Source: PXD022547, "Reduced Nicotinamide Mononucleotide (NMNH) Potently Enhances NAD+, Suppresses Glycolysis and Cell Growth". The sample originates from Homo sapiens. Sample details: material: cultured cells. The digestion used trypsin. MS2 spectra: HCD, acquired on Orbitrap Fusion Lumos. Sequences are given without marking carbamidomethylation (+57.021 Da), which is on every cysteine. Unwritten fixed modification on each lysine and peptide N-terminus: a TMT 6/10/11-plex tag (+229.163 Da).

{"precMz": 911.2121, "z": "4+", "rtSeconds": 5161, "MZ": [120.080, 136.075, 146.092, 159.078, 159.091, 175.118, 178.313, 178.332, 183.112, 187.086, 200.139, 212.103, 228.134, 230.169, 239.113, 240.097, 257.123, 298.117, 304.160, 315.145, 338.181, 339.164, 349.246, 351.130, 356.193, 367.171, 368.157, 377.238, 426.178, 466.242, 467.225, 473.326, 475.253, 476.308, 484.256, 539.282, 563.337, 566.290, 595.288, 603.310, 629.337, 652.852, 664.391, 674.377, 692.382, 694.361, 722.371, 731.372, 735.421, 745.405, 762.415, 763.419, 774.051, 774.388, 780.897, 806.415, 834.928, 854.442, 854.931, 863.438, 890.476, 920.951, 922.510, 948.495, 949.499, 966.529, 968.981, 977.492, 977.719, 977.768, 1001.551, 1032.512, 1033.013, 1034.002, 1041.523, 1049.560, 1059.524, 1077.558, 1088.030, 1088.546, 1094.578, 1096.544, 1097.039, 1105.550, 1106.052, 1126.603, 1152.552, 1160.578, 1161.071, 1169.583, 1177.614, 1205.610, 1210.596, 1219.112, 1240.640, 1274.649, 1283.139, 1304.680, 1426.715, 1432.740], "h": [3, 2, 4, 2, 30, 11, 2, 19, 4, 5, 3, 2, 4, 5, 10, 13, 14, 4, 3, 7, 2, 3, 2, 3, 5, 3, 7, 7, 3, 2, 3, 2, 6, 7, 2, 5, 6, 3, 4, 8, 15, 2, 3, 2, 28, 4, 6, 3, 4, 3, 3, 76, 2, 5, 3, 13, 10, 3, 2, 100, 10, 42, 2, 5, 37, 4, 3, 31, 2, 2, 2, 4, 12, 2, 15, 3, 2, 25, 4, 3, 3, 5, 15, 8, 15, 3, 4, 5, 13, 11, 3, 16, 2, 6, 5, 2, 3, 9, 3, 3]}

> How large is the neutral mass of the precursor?
The neutral mass is 3640.819 Da, from (m/z − 1.00728) × 4.

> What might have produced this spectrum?
FVSEAWQQVQQQLDGGPAGEGGPRPVQYVER
Confidence: 99%

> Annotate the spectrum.
120.080 imm. F, 136.075 imm. Y, 159.091 imm. W, 175.118 y1, 200.139 int. QV-CO, 212.103 int. GGP, 228.134 int. QV, 230.169 cleaved tag, 257.123 int. QQ, 304.160 y2, 315.145 int. WQ, 339.164 y5-NH3^2, 349.246 a1, 356.193 int. QQV, 377.238 b1, 476.308 b2, 563.337 b3, 566.290 y4, 629.337 y11^2, 664.391 a4, 674.377 b4-H2O, 692.382 b4, 722.371 y13^2, 735.421 a5, 745.405 b5-H2O, 763.419 b5, 806.415 y15^2, 834.928 y16^2, 854.442 y17-H2O^2, 854.931 y17-NH3^2, 863.438 y17^2, 890.476 y7, 920.951 y18^2, 949.499 b6, 968.981 y19-NH3^2, 977.492 y19^2, 1032.512 y20-H2O^2, 1033.013 y20-NH3^2, 1041.523 y20^2, 1049.560 a7, 1077.558 b7, 1096.544 y21-H2O^2, 1097.039 y21-NH3^2, 1105.550 y21^2, 1106.052 y21^2 iso1, 1126.603 y9-NH3, 1160.578 y22-H2O^2, 1161.071 y22-NH3^2, 1169.583 y22^2, 1177.614 a8, 1205.610 b8, 1210.596 y23-NH3^2, 1219.112 y23^2, 1240.640 y11-NH3, 1283.139 y24^2, 1304.680 b9, 1426.715 y13-NH3, 1432.740 b10

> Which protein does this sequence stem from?
MAPK regulated corepressor interacting protein 2 (MCRIP2, Q9BUT9), residues 100 to 130.